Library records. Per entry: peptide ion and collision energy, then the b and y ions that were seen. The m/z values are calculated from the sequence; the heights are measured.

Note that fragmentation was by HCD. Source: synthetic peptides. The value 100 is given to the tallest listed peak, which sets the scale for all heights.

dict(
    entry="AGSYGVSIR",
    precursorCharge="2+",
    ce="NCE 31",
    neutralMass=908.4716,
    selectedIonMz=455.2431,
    peaks=[(129.07, 9, "b2"), (175.12, 7, "y1"), (216.10, 9, "b3"), (288.20, 2, "y2"), (347.70, 3, "y6++"), (375.24, 23, "y3"), (474.30, 18, "y4"), (531.32, 100, "y5"), (694.39, 31, "y6"), (781.42, 14, "y7"), (838.44, 13, "y8")]
)

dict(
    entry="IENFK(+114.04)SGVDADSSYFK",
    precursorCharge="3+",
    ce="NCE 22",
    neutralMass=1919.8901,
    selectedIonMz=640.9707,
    peaks=[(147.11, 8, "y1"), (243.13, 60, "b2"), (294.18, 6, "y2"), (357.18, 20, "b3"), (457.24, 6, "y3"), (466.70, 6, "y8++"), (495.26, 12, "b8++"), (504.25, 15, "b4"), (544.28, 8, "y4"), (552.77, 13, "b9++"), (588.29, 12, "b10++"), (631.31, 36, "y5"), (645.80, 6, "b11++"), (709.33, 20, "y12++"), (746.34, 35, "y6"), (782.87, 26, "y13++"), (817.37, 35, "y7"), (839.89, 100, "y14++"), (890.44, 10, "b7"), (904.41, 32, "y15++"), (932.40, 71, "y8"), (989.51, 8, "b8"), (1031.47, 10, "y9"), (1088.49, 10, "y10"), (1175.52, 17, "y11")]
)

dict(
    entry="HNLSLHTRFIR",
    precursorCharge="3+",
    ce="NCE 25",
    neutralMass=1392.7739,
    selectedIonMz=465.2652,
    peaks=[(252.11, 14, "b2"), (515.30, 14, "y8++"), (571.84, 50, "y9++"), (628.86, 100, "y10++")]
)